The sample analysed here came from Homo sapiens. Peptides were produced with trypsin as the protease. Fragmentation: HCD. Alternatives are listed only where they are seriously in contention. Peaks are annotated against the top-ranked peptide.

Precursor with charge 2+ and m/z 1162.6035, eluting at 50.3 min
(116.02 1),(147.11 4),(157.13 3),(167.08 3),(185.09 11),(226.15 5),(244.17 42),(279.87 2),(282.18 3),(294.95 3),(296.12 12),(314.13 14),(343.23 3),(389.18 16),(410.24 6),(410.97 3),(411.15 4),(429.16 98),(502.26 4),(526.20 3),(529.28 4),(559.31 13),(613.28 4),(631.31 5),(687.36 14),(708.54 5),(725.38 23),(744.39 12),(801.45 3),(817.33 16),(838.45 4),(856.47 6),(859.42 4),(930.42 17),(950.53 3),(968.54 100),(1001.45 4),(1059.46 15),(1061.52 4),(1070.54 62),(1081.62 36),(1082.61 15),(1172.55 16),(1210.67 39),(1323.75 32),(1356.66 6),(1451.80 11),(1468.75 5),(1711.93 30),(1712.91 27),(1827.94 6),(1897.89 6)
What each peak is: 147.11 y1, 244.17 y2, 343.23 y3, 559.31 y5, 687.36 y6, 968.54 y9, 1081.62 y10, 1210.67 y11, 1323.75 y12, 1451.80 y13, 1711.93 y15, 856.47 y15 2+, 1070.54 y19 2+, 282.18 b3, 613.28 b6, 1001.45 b9, 1356.66 b12, 226.15 y2-H2O, 950.53 y9-H2O, 1061.52 y19-H2O 2+, 157.13 a2, 167.08 internal PS-H2O, 185.09 internal PS, 296.12 internal PSE-H2O, 314.13 internal PSE, 389.18 internal PYQ, 410.24 internal PALQ, 429.16 internal PSED, 502.26 internal PYQL, 631.31 internal PYQLE, 744.39 internal PYQLEL
ID: ALPSEDPYQLELPALQSEVPK (firm, 99%)
Chemical formula: C105H166N24O35; Bond coverage: 13 of 20; From protein: Cyclic AMP-responsive element-binding protein 3 (CREB3, O43889); Position in protein: 268-288; Neutral mass: 2323.192 Da